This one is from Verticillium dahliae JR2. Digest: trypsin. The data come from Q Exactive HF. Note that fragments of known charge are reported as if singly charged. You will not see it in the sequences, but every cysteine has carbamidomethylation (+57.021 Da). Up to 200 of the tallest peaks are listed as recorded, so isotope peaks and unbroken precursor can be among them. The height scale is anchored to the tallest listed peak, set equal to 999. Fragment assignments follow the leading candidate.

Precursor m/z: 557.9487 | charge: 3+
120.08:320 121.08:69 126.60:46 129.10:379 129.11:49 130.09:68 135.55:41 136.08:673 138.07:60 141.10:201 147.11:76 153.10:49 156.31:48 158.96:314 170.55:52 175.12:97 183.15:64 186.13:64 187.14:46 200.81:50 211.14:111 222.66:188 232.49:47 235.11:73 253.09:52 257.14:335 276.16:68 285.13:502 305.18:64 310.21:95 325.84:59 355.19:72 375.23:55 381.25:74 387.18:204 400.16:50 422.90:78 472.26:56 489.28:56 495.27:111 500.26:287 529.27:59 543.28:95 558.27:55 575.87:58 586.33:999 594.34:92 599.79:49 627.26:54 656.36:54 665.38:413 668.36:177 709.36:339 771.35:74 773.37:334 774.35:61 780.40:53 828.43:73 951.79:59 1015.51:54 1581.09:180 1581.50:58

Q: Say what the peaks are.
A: 120.08 (imm F), 121.08 (imm F 13C), 129.10 (y1-H2O), 130.09 (y1-NH3), 136.08 (imm Y), 147.11 (y1), 257.14 (a2), 285.13 (b2), 305.18 (y3), 310.21 (int PLV), 355.19 (y7-CH4SO²⁺), 381.25 (int PLVA), 387.18 (y7²⁺), 495.27 (b4), 529.27 (y5), 594.34 (b5), 665.38 (b6), 709.36 (y7-CH4SO), 773.37 (y7), 780.40 (y8-CH4SO), 828.43 (b7)

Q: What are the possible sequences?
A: HFPLVAYAPM[Oxidation]HSSAK - 0.99

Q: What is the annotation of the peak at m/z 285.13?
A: The peak at m/z 285.13 is the ion b2, which here means the first 2 residues (HF), charge 1+.

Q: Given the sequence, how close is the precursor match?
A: Theoretical m/z = 557.9486, thus error = +0.2 ppm.